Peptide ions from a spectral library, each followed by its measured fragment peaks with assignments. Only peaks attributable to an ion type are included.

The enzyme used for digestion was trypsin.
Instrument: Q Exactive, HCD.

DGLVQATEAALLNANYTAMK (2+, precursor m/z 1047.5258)
101.071(757) (Q immonium); 102.055(473) (E immonium); 129.102(1252) (y1-18); 130.086(996) (y1-17); 136.075(1416) (Y immonium); 143.117(562) (int(GL-28)); 147.112(1674) (y1); 155.081(591) (int(AT-18)); 171.112(656) (int(GL)); 173.055(613) (b2);
173.091(494) (int(AT)); 200.102(1304) (int(QA)); 228.132(2092) (int(VQ)); 258.144(1835) (a3); 278.152(1096) (y2); 284.122(832) (int(ATE-18)); 286.138(10000) (b3); 299.170(959) (int(VQA)); 302.133(748) (int(ATE)); 341.215(745) (int(LVQ));
349.187(1012) (y3); 373.170(580) (int(ATEA)); 385.207(1539) (b4); 430.192(471) (int(QATE)); 450.235(1896) (y4); 584.294(893) (b6); 613.293(704) (y5); 668.323(620) (b7-17); 727.337(1464) (y6); 798.374(950) (y7);
912.417(2050) (y8); 938.444(680) (b10-18); 956.453(658) (b10); 1025.507(2183) (y9); 1138.593(1718) (y10); 1209.597(1092) (y11); 1280.655(868) (y12); 1409.683(673) (y13); 1510.715(587) (y14)
Certainty: high, 98%

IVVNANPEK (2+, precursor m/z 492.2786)
129.102(525) (y1-18); 130.086(630) (y1-17); 147.112(980) (y1); 158.092(251) (int(NA-28)); 185.164(10000) (a2); 186.086(521) (int(NA)); 199.106(513) (int(PE-28)); 213.158(3928) (b2); 214.117(892) (int(VN)); 227.101(1400) (int(PE));
285.153(351) (int(VNA)); 355.193(342) (y3-18); 373.205(5151) (y3); 399.195(241) (int(VNAN)); 469.237(265) (y4-18); 487.247(763) (y4); 558.281(808) (y5); 672.330(1936) (y6); 771.394(4385) (y7); 870.461(405) (y8)
Certainty: high, 99%

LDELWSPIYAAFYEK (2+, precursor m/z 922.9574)
102.055(947) (E immonium); 120.081(1652) (F immonium); 129.102(949) (y1-18); 130.086(562) (y1-17); 136.075(1752) (Y immonium); 147.113(967) (y1); 159.091(4084) (W immonium); 183.149(1549) (int(PI-28)); 201.123(2759) (a2); 211.143(1072) (int(PI));
215.139(1025) (int(EL-28)); 217.082(424) (int(DE-28)); 229.118(8994) (b2); 235.109(419) (int(YA)); 243.133(1302) (int(EL)); 245.076(3088) (int(DE)); 258.144(971) (y2-18); 272.175(831) (int(LW-28)); 276.154(723) (y2); 293.113(571) (int(YE));
300.169(1259) (int(LW)); 306.146(430) (int(YAA)); 330.166(635) (a3); 340.149(778) (b3-18); 358.160(10000) (b3); 374.206(983) (int(PIY)); 439.220(1383) (y3); 443.250(829) (a4); 445.244(836) (int(PIYA)); 471.244(1537) (b4);
544.238(576) (int(DELW)); 586.286(1958) (y4); 629.328(453) (a5); 657.322(2070) (b5); 663.347(447) (int(PIYAAF)); 728.356(1088) (y6); 744.356(565) (b6); 891.424(1459) (y7); 1101.561(2773) (y9); 1188.591(2227) (b10);
1374.663(935) (y11)
Certainty: high, 99%

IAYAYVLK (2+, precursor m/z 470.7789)
129.102(2247) (y1-18); 130.085(812) (y1-17); 136.075(10000) (Y immonium); 147.112(2435) (y1); 157.133(8027) (a2); 185.128(2678) (b2); 207.112(1740) (int(AY-28)); 235.106(4043) (int(AY)); 235.144(819) (int(YV-28)); 242.186(405) (y2-18);
260.196(2271) (y2); 263.137(734) (int(YV)); 306.144(2177) (int(AYA)); 334.175(1672) (int(AYV)); 348.193(494) (b3); 359.264(1500) (y3); 378.720(838) (y6^2); 398.168(3157) (int(YAY)); 497.237(1034) (int(YAYV)); 522.327(1147) (y4);
593.359(1149) (y5); 756.423(2937) (y6); 827.464(2157) (y7)
Certainty: high, 99%

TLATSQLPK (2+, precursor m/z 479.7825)
101.071(1477) (Q immonium); 129.102(827) (y1-18); 130.086(346) (y1-17); 147.113(612) (y1); 187.143(10000) (a2); 197.128(233) (b2-18); 215.138(1938) (b2); 226.154(479) (y2-18); 244.165(2003) (y2); 286.175(200) (b3);
317.142(319) (int(TSQ)); 357.246(312) (y3); 388.181(399) (int(ATSQ)); 572.340(262) (y5); 673.383(701) (y6); 726.412(326) (y7-18); 727.406(193) (y7-17); 744.422(1945) (y7)
Certainty: high, 99%

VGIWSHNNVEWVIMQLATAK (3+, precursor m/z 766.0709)
101.071(540) (Q immonium); 102.055(596) (E immonium); 104.053(447) (M immonium); 110.071(809) (H immonium); 129.102(1636) (a2); 130.086(1027) (y1-17); 143.117(490) (int(GI-28)); 147.112(1619) (y1); 157.097(305) (b2); 159.091(10000) (W immonium);
171.113(319) (int(GI)); 185.163(690) (int(VI-28)); 200.139(327) (y2-18); 201.124(420) (y2-17); 213.159(371) (int(VI)); 217.135(812) (int(IM-28)); 218.149(786) (y2); 242.150(437) (int(QL)); 245.130(582) (int(IM)); 258.161(1131) (int(WV-28));
260.105(1163) (int(MQ)); 286.152(613) (int(WV)); 319.196(1926) (y3); 373.188(1129) (int(IMQ)); 390.233(1465) (y4); 444.226(509) (int(GIWS)); 454.722(608) (b8^2); 503.317(833) (y5); 504.254(384) (b9^2); 568.775(429) (b10^2);
614.352(802) (y6-17); 631.373(1130) (y6); 661.816(956) (b11^2); 711.350(411) (b12^2); 711.846(443) (b12^2 iso1); 762.413(2343) (y7); 794.392(324) (b7); 875.498(2639) (y8); 908.435(907) (b8); 974.566(957) (y9);
1007.492(749) (b9); 1136.540(1494) (b10)
Certainty: high, 99%